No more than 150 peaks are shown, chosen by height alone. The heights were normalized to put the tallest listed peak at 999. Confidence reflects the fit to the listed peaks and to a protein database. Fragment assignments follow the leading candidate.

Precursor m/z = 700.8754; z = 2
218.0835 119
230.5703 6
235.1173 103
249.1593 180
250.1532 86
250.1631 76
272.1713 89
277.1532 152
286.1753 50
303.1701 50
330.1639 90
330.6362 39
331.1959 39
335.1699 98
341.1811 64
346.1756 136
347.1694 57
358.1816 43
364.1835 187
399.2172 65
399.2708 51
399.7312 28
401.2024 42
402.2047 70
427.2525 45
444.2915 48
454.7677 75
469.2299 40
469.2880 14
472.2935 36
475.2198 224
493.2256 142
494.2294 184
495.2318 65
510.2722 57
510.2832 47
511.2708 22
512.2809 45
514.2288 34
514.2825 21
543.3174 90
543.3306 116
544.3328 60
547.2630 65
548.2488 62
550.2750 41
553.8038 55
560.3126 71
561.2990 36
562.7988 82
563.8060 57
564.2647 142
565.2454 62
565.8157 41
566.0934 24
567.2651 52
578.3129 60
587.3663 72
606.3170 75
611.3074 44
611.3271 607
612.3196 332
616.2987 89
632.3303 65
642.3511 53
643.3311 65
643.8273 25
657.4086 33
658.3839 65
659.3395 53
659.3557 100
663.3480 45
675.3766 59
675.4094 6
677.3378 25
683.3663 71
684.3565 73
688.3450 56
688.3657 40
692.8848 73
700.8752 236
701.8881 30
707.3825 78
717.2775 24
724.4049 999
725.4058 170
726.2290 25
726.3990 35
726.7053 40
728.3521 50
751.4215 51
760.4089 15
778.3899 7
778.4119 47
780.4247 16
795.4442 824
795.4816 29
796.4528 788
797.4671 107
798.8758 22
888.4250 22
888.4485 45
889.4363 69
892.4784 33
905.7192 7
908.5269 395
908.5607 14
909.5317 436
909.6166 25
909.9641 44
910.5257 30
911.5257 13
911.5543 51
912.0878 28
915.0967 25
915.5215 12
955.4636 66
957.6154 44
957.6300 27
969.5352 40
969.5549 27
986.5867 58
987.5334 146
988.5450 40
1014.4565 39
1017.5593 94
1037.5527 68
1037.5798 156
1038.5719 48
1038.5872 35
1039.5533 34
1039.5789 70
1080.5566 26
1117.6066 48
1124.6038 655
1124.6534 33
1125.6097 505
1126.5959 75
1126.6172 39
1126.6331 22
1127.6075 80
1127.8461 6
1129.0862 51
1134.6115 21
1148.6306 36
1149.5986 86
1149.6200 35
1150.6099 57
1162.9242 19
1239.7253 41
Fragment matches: y6 at 724.4049; y7 at 795.4442; y7 isotope at 796.4528; y10 at 1124.6038; y5 at 611.3271; y10 isotope at 1125.6097; y8 isotope at 909.5317; y8 at 908.5269; parent 2+ at 700.8752; b4-H2O at 475.2198; b3 at 364.1835; a2 at 249.1593; y6 isotope at 725.4058; y9 at 1037.5798; b2 at 277.1532; b4 at 493.2256; b3-H2O at 346.1756; y2-H2O at 235.1173; ISE internal at 330.1639; y10 2+ at 562.7988; y6-NH3 at 707.3825; a2 isotope at 250.1631; y8 2+ at 454.7677; b5 at 606.3170; a5 at 578.3129; y10-H2O 2+ at 553.8038; b6-H2O at 659.3395; AIT internal at 286.1753; y4 at 510.2832; y7-NH3 at 778.4119; ELAI internal at 427.2525; SELA internal at 401.2024; b10-H2O 2+ at 565.8157; y10 2nd isotope at 1126.6172; b10 at 1148.6306; y9 isotope at 1038.5872; b6 at 677.3378
Peptide call: YISELAITTRPH (very high)
Formula: C63H101N17O19
Calculated monoisotopic mass: 1399.7460 Da
Error: -6.9 ppm
Share of listed intensity explained: 57%
Protein: Ubiquitin carboxyl-terminal hydrolase 9X (USP9X, Q93008)
Residues: 1968-1979
Observed mass: 1399.736 Da
Specificity: one end was not made by the enzyme
Stretches of unproven order: Y1-I2, T9-R10, P11-H12

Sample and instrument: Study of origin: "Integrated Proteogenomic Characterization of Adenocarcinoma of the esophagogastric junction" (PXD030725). Taxon: Homo sapiens. Experimental condition: material: esophagogastric junction tissue. Proteolysis was carried out with trypsin. The data come from autoflex.